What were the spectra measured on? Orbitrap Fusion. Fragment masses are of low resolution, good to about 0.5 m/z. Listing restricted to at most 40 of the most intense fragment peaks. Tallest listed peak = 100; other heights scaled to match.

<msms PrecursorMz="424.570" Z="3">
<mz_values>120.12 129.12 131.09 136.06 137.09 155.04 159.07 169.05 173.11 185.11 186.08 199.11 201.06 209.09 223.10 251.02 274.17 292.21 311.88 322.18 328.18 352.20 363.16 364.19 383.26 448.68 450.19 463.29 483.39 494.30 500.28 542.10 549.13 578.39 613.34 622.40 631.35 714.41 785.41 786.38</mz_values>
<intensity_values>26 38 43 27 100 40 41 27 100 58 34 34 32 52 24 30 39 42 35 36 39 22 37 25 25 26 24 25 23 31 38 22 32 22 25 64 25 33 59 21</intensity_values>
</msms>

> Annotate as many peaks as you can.
137.09 [y1-H2O] | 785.41 [y7] | 131.09 [a2] | 292.21 [y2] | 159.07 [b2] | 155.04 [y1] | 274.17 [y2-H2O] | 500.28 [y4] | 363.16 [y3] | 714.41 [y6] | 613.34 [y5] | 450.19 [y8++] | 786.38 [y7 iso1]

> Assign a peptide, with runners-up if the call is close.
TGQSLATLHAHK[Label:13C(6)15N(2)]
Estimated confidence: very high

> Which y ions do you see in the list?
y1, y2, y3, y4, y5, y6, y7 and y8.

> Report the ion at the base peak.
m/z 137.09 corresponds to y1-H2O, i.e. the last residue (K), charge 1+ after loss of water.

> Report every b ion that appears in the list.
b2.